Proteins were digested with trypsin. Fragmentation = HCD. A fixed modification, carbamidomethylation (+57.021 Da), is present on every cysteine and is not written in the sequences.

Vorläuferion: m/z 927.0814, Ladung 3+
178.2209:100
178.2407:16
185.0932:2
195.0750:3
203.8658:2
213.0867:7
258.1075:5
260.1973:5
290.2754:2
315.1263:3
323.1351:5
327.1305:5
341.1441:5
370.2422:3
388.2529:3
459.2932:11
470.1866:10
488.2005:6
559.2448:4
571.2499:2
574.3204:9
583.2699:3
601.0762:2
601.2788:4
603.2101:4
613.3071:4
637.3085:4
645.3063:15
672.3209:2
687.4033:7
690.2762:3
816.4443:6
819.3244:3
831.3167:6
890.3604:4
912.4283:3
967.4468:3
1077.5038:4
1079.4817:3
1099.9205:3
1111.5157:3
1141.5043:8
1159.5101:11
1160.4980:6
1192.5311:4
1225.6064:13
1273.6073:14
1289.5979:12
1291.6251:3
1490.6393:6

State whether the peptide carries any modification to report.
Reportable modification: yes; oxidation on M17.

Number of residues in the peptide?
Length: 24 residues.

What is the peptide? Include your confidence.
#1 ETQELAKDEDMAEPDNM[+15.9949]EIDAQIK (0.95)

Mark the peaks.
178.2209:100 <?>
178.2407:16 <?>
185.0932:2 <?>
195.0750:3 <?>
203.8658:2 <?>
213.0867:7 <b2-H2O>
258.1075:5 <?>
260.1973:5 <y2>
290.2754:2 <?>
315.1263:3 <?>
323.1351:5 <?>
327.1305:5 <PDN internal>
341.1441:5 <b3-H2O>
370.2422:3 <y3-H2O>
388.2529:3 <y3>
459.2932:11 <y4>
470.1866:10 <b4-H2O>
488.2005:6 <b4>
559.2448:4 <?>
571.2499:2 <b10-H2O²⁺>
574.3204:9 <y5>
583.2699:3 <b5-H2O>
601.0762:2 <?>
601.2788:4 <b5>
603.2101:4 <PDNM[+15.9949]E internal>
613.3071:4 <y11-CH4SO²⁺>
637.3085:4 <?>
645.3063:15 <y11²⁺>
672.3209:2 <b6>
687.4033:7 <y6>
690.2762:3 <?>
816.4443:6 <y7>
819.3244:3 <?>
831.3167:6 <?>
890.3604:4 <?>
912.4283:3 <?>
967.4468:3 <?>
1077.5038:4 <?>
1079.4817:3 <?>
1099.9205:3 <?>
1111.5157:3 <?>
1141.5043:8 <b10-H2O>
1159.5101:11 <b10>
1160.4980:6 <?>
1192.5311:4 <?>
1225.6064:13 <y11-CH4SO>
1273.6073:14 <?>
1289.5979:12 <y11>
1291.6251:3 <?>
1490.6393:6 <b13>

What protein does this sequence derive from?
DEK domain-containing chromatin-associated protein 3 (DEK3, Q9SUA1), residues 36 to 59; number of other genes with the same peptide: 3.

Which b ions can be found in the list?
b4, b5, b6, b10 and b13.

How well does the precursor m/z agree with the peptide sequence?
Taking 927.0810 as the calculated m/z, the error equals +0.4 ppm.